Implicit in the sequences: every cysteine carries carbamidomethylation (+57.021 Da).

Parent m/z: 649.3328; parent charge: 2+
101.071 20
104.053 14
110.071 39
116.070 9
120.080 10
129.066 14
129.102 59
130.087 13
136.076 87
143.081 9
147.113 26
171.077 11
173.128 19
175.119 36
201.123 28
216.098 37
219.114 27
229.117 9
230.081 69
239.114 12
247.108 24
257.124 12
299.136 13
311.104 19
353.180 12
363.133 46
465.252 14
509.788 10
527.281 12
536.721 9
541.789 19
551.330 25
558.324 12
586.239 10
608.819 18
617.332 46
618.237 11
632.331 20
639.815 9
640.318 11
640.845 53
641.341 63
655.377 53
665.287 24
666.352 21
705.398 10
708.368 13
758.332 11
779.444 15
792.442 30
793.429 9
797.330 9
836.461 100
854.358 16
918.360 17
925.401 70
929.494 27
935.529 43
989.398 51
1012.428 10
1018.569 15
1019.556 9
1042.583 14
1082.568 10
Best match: TNM[+15.9949]VGLDTFRK
Assignment confidence: confident
Other contenders: none found
Molecular formula: C55H92N16O18S
Calculated monoisotopic mass: 1296.6496 Da
Precursor mass error: +1.1 ppm
Bond coverage: 7 of 10
Source protein: Uncharacterized protein (A0A7M7H3I1)
Precursor neutral mass: 1296.651 Da
Residues whose order the peaks leave open: T1-N2, T8-R10
Fragment matches:
104.053,immonium M
120.080,immonium F
129.102,y1-H2O
130.087,y1-NH3
147.113,y1
216.098,b2
299.136,b3-CH4SO
363.133,b3
509.788,y9-CH4SO(2+)
541.789,y9(2+)
551.330,y4
617.332,parent-CH4SO(2+)
666.352,y5
779.444,y6
836.461,y7
935.529,y8
1018.569,y9-CH4SO
1082.568,y9

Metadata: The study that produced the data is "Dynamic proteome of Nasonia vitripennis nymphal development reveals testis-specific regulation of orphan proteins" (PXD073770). Sample organism: Nasonia vitripennis. Enzyme used for proteolysis: trypsin. The mass spectrometer was Q Exactive HF.